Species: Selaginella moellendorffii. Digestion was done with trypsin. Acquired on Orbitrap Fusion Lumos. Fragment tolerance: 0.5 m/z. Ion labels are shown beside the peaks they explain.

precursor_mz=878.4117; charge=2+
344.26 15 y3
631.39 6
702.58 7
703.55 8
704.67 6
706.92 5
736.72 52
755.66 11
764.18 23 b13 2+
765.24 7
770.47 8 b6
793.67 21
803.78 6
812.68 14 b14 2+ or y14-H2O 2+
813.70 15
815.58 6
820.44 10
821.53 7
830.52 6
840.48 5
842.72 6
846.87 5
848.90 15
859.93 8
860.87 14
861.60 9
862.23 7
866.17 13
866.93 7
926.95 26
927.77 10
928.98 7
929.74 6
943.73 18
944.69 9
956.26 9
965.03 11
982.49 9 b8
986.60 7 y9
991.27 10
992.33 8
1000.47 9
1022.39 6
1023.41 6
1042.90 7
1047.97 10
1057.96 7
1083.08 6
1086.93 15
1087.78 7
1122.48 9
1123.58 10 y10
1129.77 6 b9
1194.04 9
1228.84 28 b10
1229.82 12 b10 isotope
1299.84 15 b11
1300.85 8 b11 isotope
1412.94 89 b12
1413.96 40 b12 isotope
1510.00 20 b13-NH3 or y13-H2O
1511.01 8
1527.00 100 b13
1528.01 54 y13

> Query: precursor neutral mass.
Using (m/z − 1.00728) × 2, the mass is 1754.809 Da.

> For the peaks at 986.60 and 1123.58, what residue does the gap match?
The distance between the peaks is 136.98, which fits the residue mass of histidine (H), 137.06.

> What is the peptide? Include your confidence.
NNEQFHPDFVAINPN, secure

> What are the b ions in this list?
b6, b8, b9, b10, b11, b12 and b13.

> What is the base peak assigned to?
It is b13 at m/z 1527.00: the first 13 residues (NNEQFHPDFVAIN), charge 1+.

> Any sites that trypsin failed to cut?
There are none.

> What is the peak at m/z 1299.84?
mz=1299.84; ion=b11; description=the first 11 residues (NNEQFHPDFVA), charge 1+